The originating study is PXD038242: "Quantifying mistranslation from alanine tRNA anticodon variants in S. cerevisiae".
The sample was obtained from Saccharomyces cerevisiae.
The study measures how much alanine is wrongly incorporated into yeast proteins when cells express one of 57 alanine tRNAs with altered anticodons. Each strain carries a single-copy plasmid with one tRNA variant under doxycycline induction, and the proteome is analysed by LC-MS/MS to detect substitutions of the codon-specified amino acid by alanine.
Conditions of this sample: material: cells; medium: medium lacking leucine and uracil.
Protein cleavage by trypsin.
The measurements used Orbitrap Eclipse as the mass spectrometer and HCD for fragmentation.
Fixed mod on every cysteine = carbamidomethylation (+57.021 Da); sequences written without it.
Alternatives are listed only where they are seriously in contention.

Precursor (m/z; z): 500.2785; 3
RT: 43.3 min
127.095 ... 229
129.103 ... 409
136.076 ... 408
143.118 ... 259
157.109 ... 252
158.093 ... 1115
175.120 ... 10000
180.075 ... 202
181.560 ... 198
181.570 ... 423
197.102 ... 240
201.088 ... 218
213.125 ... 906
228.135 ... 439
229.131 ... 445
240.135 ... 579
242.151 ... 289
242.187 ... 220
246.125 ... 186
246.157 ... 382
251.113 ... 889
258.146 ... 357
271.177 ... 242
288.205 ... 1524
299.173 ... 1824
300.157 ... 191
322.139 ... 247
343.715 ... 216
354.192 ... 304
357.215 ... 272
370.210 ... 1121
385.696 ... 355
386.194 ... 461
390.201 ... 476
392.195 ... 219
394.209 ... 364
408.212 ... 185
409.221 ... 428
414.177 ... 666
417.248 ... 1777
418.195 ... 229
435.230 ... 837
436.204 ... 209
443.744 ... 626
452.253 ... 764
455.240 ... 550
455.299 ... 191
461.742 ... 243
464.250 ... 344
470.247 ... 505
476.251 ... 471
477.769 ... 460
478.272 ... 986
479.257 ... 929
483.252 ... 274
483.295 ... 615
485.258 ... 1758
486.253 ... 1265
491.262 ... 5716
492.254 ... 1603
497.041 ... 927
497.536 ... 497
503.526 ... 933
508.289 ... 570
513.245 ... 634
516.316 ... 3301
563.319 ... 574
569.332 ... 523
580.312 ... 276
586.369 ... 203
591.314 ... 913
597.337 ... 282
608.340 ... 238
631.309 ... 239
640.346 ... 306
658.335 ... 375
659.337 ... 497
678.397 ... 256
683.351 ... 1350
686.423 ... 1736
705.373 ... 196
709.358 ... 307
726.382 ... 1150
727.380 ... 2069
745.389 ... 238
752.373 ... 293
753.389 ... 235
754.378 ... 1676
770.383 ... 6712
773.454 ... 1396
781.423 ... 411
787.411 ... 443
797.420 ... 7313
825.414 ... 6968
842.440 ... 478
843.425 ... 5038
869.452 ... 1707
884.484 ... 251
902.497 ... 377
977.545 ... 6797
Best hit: AGK(ac)ALNESK(ac)VEIR
Match probability: 85%
Modified residues: acetylation on K3 and acetylation on K9
Chemical formula: C64H111N19O22
Calculated mass: 1497.8151 Da
Mass error: -1.0 ppm
Matched intensity: 27%
Backbone bonds with an ion: 10 of 12
Fragment annotation:
y1: 175.120
y2: 288.205
y3: 417.248
y4: 516.316
y5: 686.423
y5++: 343.715
y6: 773.454
y7: 902.497
b3: 299.173
b4: 370.210
b5: 483.295
b5++: 242.151
b6: 597.337
b7: 726.382
y1-H2O: 157.109
y1-NH3: 158.093
y7-H2O: 884.484
b6-NH3: 580.312
b7-NH3: 709.358
a3: 271.177
a5: 455.299
internal-SK(ac)V: 357.215
K(ac) immonium: 143.118